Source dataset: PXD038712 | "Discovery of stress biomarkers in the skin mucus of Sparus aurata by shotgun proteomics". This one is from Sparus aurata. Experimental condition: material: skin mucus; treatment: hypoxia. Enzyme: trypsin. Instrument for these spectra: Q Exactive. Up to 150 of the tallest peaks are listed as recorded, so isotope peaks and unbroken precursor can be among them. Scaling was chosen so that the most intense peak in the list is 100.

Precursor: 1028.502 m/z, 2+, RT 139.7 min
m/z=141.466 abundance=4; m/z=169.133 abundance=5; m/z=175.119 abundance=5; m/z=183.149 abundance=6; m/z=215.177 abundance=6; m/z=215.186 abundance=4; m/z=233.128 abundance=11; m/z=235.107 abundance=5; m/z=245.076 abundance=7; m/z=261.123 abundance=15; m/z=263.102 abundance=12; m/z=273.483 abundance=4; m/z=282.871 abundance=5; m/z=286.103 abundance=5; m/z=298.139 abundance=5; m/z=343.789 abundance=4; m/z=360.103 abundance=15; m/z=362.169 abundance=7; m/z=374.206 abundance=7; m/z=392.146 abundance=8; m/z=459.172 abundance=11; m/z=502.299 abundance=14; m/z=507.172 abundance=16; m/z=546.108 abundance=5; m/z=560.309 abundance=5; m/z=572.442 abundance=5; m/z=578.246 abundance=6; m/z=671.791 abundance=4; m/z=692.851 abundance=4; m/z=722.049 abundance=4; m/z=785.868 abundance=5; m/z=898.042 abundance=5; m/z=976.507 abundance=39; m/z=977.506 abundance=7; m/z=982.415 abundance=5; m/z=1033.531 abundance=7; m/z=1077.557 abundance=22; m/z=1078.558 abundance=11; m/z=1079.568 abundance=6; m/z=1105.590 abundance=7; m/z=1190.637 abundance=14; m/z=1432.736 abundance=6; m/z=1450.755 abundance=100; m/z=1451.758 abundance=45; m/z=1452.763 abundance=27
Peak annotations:
  175.119 y(1) +R
  502.299 y(4) +EVV
  976.507 y(8)
  1077.557 y(9) +T
  1190.637 y(10) +L
  1450.755 y(12) +PY
  263.102 b(2) +FD
  392.146 b(3) +E
  507.172 b(4) +D
  1432.736 y(12)-H2O
  235.107 a(2)
  233.128 internal PY-CO
  245.076 internal DE
  261.123 internal PY
  360.103 internal DED
  362.169 internal TPY
  374.206 internal PYL
  459.172 internal DEDV
  977.506 y(8) 13C
  1078.558 y(9) 13C
  1079.568 y(9) 13C2
  1451.758 y(12) 13C
  1452.763 y(12) 13C2
Assignment: FDEDVPYLTPYVDEVVR (confidence 0.99)
Calculated mass: 2054.9837 Da | Backbone bonds with an ion: 9 of 16 | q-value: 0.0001 | From protein: Cytochrome b-c1 complex subunit 7 (UQCRB, A0A0F6MX25) | Species: Sparus aurata | Precursor neutral mass: 2054.989 Da | Stretches of unproven order: F1-D2, P6-Y7, P10-D13, E14-V16